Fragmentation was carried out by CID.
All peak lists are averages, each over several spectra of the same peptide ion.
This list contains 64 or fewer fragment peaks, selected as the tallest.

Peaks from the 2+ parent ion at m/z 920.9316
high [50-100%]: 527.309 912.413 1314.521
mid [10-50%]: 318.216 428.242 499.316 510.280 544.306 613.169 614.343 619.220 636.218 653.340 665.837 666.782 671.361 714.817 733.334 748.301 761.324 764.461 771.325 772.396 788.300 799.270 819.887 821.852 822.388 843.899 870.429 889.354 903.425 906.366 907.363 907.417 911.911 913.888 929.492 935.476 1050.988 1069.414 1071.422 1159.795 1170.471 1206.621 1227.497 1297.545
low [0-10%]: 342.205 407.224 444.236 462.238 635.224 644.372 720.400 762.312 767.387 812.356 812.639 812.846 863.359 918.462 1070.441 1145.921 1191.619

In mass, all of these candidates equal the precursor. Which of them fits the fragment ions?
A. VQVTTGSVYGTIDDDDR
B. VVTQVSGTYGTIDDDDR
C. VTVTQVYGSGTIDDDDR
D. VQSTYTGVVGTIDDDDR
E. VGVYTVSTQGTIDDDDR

B; VVTQVSGTYGTIDDDDR.

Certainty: secure, 99%
Peak identities: 635.224 (y5) | 748.301 (y6) | 906.366 (y8) | 1069.414 (y9) | 1170.471 (y10) | 1227.497 (y11) | 1314.521 (y12) | 771.325 (y14 2+) | 821.852 (y15 2+) | 428.242 (b4) | 527.309 (b5) | 614.343 (b6) | 671.361 (b7) | 772.396 (b8) | 935.476 (b9) | 1206.621 (b12) | 889.354 (y8-NH3) | 762.312 (y14-H2O 2+) | 812.846 (y15-H2O 2+) | 510.280 (b5-NH3) | 653.340 (b7-H2O) | 499.316 (a5) | 911.911 (precursor-H2O 2+) | 912.413 (precursor-NH3 2+)